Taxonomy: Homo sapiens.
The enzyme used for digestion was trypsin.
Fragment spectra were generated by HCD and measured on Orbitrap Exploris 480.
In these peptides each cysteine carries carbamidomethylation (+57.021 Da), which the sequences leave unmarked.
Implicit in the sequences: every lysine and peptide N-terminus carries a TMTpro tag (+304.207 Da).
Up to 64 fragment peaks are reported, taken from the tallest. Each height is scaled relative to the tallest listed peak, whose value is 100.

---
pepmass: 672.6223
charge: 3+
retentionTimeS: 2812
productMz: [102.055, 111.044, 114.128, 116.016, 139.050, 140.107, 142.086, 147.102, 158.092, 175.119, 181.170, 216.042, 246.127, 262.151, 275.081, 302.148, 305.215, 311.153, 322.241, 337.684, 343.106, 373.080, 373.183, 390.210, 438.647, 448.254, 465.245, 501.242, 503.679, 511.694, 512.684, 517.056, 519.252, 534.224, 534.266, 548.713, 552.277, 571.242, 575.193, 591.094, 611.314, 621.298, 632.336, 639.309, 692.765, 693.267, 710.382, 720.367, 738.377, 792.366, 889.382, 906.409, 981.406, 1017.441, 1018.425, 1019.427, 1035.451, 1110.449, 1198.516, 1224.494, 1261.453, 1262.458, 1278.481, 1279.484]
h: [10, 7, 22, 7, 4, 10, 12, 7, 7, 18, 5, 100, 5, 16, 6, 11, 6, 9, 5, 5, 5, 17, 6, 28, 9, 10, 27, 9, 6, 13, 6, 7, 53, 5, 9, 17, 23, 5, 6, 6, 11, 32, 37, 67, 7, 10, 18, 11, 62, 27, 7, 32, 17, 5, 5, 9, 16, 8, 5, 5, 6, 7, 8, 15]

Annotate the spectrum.
y1 = 175.12 | y2 = 262.15 | y3 = 390.21 | y4 = 519.25 | y5 = 632.34 | y6 = 792.37 | y7 = 906.41 | y8 = 1035.45 | y9 = 1278.48 | b1 = 465.25 | b2 = 552.28 | b3 = 639.31 | b4 = 738.38 | b5 = 981.41 | b6 = 1110.45 | b7 = 1224.49 | y1-NH3 = 158.09 | y3-NH3 = 373.18 | y4-H2O = 501.24 | y7-NH3 = 889.38 | y8-H2O = 1017.44 | y8-NH3 = 1018.43 | y9-NH3 = 1261.45 | b2-H2O = 534.27 | b3-H2O = 621.30 | b4-H2O = 720.37 | a3 = 611.31 | a4 = 710.38 | int. NC = 275.08 | int. VY(ph) = 343.11 | int. Y(ph)E = 373.08 | imm. E = 102.06 | imm. Y(ph) = 216.04 | cleaved tag = 305.22 | y9-NH3 iso1 = 1262.46

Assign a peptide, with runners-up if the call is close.
CSSVY(ph)ENCLEQSR
Confidence: confident, 99%
Next best: none found

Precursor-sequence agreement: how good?
Error in ppm: 0.0 (calculated m/z 672.6223).